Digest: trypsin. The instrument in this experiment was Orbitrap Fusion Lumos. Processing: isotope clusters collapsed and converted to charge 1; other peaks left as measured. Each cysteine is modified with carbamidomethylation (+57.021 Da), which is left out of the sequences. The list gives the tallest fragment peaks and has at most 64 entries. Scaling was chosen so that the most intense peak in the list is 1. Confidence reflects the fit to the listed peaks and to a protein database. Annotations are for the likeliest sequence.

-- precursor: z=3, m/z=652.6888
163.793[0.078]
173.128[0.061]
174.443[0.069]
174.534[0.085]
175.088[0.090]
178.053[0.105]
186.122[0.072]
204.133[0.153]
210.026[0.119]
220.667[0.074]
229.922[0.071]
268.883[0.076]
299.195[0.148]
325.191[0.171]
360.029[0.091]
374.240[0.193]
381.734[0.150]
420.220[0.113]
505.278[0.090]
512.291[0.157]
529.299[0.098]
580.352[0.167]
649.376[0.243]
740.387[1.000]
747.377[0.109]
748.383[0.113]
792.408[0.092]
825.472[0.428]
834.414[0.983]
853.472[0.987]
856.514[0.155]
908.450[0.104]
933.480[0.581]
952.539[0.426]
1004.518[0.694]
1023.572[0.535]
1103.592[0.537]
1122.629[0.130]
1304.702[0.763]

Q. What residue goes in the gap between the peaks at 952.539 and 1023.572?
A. A gap of 71.033 fits alanine (A), residue mass 71.037.

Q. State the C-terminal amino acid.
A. Lysine, K.

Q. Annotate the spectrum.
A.
b6 740.387
b7 853.472
y8 834.414
y10 1004.518
y9 933.480
y11 1103.592
b9 1023.572
a7 825.472
b8 952.539
y4 374.240
b5 580.352
b9 2+ 512.291
y2 204.133
b10 1122.629
y7 747.377
y5 505.278
y2-H2O 186.122

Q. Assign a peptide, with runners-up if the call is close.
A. VRPLNCIVAVSQNMGIGK
Confidence in the match: 99%

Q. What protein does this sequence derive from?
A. Dihydrofolate reductase (Dhfr, P00375), residues 2 to 19.